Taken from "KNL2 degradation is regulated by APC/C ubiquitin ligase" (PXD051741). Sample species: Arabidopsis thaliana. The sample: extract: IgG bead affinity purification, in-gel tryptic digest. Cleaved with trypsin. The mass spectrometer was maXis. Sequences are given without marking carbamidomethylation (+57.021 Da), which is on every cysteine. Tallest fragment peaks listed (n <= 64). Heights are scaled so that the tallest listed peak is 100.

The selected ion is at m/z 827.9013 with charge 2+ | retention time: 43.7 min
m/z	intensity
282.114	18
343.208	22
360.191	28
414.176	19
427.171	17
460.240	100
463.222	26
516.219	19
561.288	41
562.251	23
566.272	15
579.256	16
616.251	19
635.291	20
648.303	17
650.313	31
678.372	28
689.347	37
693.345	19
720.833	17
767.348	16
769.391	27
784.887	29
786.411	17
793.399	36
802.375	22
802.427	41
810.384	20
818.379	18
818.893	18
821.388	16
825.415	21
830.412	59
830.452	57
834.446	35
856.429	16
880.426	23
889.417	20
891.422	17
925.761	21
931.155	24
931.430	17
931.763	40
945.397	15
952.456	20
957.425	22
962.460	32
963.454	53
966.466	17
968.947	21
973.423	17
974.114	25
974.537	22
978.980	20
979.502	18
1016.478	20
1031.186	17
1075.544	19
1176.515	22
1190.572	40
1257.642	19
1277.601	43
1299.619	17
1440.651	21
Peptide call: LTYSDLCLQTPESK
Reliability: secure
Calculated mass: 1653.7920 Da
Mass error: -2.4 ppm
Backbone bonds with an ion: 9 of 13
Fragment matches: 460.240 [y4+]; 561.288 [y5+]; 689.347 [y6+]; 802.427 [y7+]; 962.460 [y8+]; 1075.544 [y9+]; 1190.572 [y10+]; 1277.601 [y11+]; 720.833 [y12++]; 693.345 [b6+]; 966.466 [b8+]; 360.191 [b3-H2O+]; 562.251 [b5-H2O+]; 818.893 [p-H2O++]